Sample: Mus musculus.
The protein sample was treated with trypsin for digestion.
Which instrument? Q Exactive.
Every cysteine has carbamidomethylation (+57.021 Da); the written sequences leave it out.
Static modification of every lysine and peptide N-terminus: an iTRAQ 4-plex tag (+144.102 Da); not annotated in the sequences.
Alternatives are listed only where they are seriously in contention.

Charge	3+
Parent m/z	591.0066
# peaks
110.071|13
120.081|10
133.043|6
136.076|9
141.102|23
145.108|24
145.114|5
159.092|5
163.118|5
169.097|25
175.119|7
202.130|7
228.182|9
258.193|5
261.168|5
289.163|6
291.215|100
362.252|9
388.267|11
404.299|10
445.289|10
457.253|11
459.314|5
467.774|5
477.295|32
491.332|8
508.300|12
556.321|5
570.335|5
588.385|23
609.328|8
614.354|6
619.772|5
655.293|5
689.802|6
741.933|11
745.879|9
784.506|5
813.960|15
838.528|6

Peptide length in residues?
Number of residues: 14.

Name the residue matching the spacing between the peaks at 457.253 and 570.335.
A difference of 113.082 is observed; it matches leucine or isoleucine (L/I), residue mass 113.084.

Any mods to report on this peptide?
No, none.

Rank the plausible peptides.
{"GSPAITCRPVPSIK": "99%"}

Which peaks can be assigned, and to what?
291.215: y_1; 404.299: y_2; 491.332: y_3; 588.385: y_4; 784.506: y_6; 741.933: y_12++; 202.130: b_1; 289.163: b_2; 457.253: b_4; 570.335: b_5; 261.168: a_2; 133.043: imm(C(cam)); 145.108: cleaved tag

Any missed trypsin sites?
No, none.

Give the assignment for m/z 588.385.
m/z 588.385 corresponds to y_4, i.e. the last 4 residues (PSIK), charge 1+.